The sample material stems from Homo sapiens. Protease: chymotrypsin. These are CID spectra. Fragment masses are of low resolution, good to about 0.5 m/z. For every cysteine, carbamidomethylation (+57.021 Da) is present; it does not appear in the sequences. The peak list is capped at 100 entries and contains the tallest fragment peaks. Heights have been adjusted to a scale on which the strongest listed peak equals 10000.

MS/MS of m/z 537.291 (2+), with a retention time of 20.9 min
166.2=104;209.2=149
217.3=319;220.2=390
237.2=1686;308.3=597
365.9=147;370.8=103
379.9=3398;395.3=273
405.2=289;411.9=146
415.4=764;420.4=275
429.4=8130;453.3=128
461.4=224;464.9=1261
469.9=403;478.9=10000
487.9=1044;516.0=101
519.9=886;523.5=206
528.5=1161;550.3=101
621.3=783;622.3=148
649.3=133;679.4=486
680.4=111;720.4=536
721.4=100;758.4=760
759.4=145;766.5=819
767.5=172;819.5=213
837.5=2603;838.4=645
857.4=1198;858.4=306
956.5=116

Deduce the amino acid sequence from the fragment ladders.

For precursor m/z 537.291 and charge 2+: neutral mass 1072.567 Da.

Here is the y series, read from the C-terminus and starting from water plus a proton (19.018):
y2 217.3: +198.3 = a gap that fits P + T, or V + V (order open)
y4 453.3: +236.0 = a gap that fits H + V (order open)
y6 679.4: +226.1 = a gap that fits E + P, or L/I + L/I (order open)
y7 766.5: +87.1 = S
y8 837.5: +71.0 = A
Gap from the last y ion to MH+: 236.1 = a gap that fits H + V (order open)

The b-ion series, read from the N-terminus, with a start of 1.007 (one proton):
b2 237.2: +236.2 = a gap that fits H + V (order open)
b3 308.3: +71.1 = A
b4 395.3: +87.0 = S
b6 621.3: +226.0 = a gap that fits E + P, or L/I + L/I (order open)
b7 758.4: +137.1 = H
b8 857.4: +99.0 = V
Delta mass, final b ion to full peptide (MH+ minus water): 198.2 = a gap that fits P + T, or V + V (order open)

What the steps support is (236.2 Da)AS(226.0 Da)HV(198.3 Da); they leave the rest open.

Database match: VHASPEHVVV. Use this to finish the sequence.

236.2 = VH (calculated 236.127)
226.0 = PE (calculated 226.095)
198.3 = VV (calculated 198.137)
Calculated mass 1072.567 Da; observed 1072.567 Da.

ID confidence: very high, 99%
Annotation:
209.2,a2
217.3,y2
237.2,b2
308.3,b3
379.9,b7^2
395.3,b4
429.4,b8^2
453.3,y4
478.9,b9^2 or y9-18^2
487.9,y9^2
528.5,p-18^2
621.3,b6
622.3,b6 isotope
679.4,y6
680.4,y6 isotope
758.4,b7
759.4,b7 isotope
766.5,y7
767.5,y7 isotope
819.5,y8-18
837.5,y8
838.4,y8 isotope
857.4,b8
858.4,b8 isotope